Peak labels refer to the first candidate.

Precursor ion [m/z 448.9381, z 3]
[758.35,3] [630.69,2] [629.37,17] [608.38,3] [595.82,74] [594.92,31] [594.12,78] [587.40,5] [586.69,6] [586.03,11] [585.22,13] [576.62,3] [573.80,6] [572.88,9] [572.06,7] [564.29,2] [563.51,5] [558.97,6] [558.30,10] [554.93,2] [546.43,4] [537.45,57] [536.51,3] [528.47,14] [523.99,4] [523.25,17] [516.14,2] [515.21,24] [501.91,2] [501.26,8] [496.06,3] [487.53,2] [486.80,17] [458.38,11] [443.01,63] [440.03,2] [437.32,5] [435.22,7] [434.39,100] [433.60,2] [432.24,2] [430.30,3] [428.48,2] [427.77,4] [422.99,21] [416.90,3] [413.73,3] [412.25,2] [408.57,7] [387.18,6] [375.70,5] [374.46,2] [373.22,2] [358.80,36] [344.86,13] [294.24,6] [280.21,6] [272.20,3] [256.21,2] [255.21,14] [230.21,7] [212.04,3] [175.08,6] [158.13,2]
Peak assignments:
y1	175.08
y2-NH3	255.21
y2	272.20
b2++	358.80
b4++	422.99
y4	430.30
p-H2O+++	443.01
b5++	458.38
b6++	486.80
y5	501.26
b7-H2O++	528.47
b7++	537.45
b1	587.40
y7	629.37
y8	758.35
Shortlist: {"[TMT6plex]-K[TMT6plex]EGAAGTPR": 0.99}
Mods: a TMT 6/10/11-plex tag on the N-terminus and a TMT 6/10/11-plex tag on K1 | Calculated monoisotopic mass: 1343.7927 Da | Matched intensity: 35% | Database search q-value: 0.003 | From protein: Adaptin ear-binding coat-associated protein 2 (Necap2, Q9D1J1) | Location: 168-176 | Taxon: Mus musculus

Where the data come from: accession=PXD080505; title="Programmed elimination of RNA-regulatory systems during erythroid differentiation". Species listed for the study: Homo sapiens and Mus musculus. The sample: material: sorted blood reticulocytes; method: TMT multiplexed, SPS-MS3 with FAIMS; fraction: BPRP fraction 05. The digestion used trypsin. Fragmentation type: CID. Expect fragment mass errors of up to 0.5 m/z.